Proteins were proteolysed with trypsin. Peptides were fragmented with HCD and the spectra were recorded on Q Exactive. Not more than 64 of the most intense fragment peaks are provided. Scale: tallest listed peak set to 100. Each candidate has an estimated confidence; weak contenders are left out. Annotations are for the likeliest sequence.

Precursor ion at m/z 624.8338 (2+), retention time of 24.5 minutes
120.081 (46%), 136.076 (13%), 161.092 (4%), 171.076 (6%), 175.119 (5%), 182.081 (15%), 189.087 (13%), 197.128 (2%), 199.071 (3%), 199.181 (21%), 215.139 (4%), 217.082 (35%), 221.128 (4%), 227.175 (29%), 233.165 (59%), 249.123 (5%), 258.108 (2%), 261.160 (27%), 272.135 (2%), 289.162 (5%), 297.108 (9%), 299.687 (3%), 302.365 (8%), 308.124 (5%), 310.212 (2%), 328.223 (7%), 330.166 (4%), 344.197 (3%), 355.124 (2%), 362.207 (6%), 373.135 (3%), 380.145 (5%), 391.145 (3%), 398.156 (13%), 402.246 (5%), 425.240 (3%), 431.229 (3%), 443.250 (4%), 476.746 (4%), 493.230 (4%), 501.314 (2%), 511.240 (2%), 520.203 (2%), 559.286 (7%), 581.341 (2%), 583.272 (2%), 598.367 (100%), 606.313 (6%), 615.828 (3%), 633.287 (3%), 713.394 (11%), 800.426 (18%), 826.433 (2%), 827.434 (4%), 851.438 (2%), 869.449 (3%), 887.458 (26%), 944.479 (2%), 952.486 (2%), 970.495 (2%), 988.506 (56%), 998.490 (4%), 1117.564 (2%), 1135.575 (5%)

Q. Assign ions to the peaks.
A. 120.081 imm F, 161.092 TS-CO internal, 171.076 TS-H2O internal, 175.119 y1+, 189.087 TS internal, 197.128 PV internal, 221.128 FT-CO internal, 233.165 a2+, 249.123 FT internal, 261.160 b2+, 272.135 y2-NH3+, 289.162 y2+, 299.687 y5++, 310.212 PVI internal, 344.197 b3-H2O+, 362.207 b3+, 391.145 TSSD internal, 402.246 y3+, 425.240 DPVI internal, 431.229 b4-H2O+, 501.314 y4+, 559.286 y10-H2O++, 581.341 y5-NH3+, 598.367 y5+, 615.828 precursor-H2O++, 633.287 b6-H2O+, 713.394 y6+, 800.426 y7+, 869.449 y8-H2O+, 887.458 y8+, 970.495 y9-H2O+, 988.506 y9+, 1117.564 y10-H2O+, 1135.575 y10+

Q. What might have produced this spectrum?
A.
- LFTSSDPVINR (99%)